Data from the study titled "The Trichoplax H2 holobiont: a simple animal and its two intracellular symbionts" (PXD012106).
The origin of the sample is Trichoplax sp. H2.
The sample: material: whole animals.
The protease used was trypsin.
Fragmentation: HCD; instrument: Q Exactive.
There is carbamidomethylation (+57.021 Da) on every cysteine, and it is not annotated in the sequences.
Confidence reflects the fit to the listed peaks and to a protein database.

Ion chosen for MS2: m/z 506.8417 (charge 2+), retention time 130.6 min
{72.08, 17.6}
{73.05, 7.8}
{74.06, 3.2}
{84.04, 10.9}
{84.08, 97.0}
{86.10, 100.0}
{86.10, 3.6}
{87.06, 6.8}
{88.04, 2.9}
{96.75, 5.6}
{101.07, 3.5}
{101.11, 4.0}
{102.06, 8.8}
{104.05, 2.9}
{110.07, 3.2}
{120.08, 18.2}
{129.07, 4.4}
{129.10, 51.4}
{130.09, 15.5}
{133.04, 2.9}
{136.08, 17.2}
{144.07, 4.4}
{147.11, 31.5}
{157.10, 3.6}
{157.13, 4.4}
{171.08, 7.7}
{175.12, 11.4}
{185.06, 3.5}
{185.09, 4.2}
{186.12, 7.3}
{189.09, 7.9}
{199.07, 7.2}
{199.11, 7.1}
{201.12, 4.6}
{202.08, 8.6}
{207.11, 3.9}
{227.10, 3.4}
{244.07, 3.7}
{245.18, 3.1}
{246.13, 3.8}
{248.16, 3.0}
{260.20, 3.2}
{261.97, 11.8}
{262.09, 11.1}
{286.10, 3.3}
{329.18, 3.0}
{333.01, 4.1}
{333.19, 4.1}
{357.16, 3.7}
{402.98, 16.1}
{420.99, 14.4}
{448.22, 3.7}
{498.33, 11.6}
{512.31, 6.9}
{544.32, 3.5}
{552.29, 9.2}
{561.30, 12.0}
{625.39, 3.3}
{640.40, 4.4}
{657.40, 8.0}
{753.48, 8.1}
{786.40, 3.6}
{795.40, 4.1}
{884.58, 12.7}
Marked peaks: 147.11 [y1]; 260.20 [y2]; 884.58 [y8]; 640.40 [b6]; 753.48 [b7]; 129.10 [y1-H2O]; 130.09 [y1-NH3]; 199.11 [b4-NH3++]; 101.11 [a1]; 498.33 [precursor-NH3++]; 625.39 [internal PSTLLL]; 74.06 [T immonium]; 84.08 [K-NH3 immonium]; 86.10 [L/I immonium]
Proposed peptide: KPSTLLLLK
Estimated confidence: 0.95
Alternative assignments: nothing close
Formula: C48H89N11O12
Theoretical neutral mass: 1011.6692 Da
Error: -0.4 ppm
Cleavages seen: 4 of 8
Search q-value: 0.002
Measured neutral mass: 1011.669 Da
Residues the ladder does not order: P2-L6